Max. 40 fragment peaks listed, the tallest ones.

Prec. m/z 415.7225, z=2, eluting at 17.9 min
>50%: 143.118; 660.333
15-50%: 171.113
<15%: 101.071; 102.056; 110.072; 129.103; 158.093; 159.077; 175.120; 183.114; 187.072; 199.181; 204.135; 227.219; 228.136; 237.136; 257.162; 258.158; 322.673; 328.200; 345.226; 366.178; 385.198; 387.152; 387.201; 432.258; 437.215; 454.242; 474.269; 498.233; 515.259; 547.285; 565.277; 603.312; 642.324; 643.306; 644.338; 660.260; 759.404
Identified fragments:
102.056 → Imm-E
143.118 → a(2)
158.093 → y(1)-NH3
159.077 → internal-GE-CO
171.113 → b(2)
175.120 → y(1)
187.072 → internal-GE
228.136 → b(3)
257.162 → y(2)-NH3
328.200 → y(3)-NH3
345.226 → y(3)
387.152 → internal-GEEA
474.269 → y(4)
603.312 → y(5)
642.324 → y(6)-H2O
643.306 → y(6)-NH3
660.333 → y(6)
759.404 → y(7)
Proposed sequence: AVGEEAVR
How sure: 0.99
Error: +1.3 ppm
Intensity explained: 77%
Backbone bonds with an ion: 6 of 7
Protein: NADH dehydrogenase [ubiquinone] 1 alpha subcomplex subunit 9, mitochondrial (ndufa9a, A8E515)
Protein positions: 187-194
Protein's organism: Danio rerio
Observed mass: 829.430 Da

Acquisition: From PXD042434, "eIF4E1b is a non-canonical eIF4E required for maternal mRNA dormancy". The sample under study is from Danio rerio. Cleaved with trypsin. Frag. method: HCD.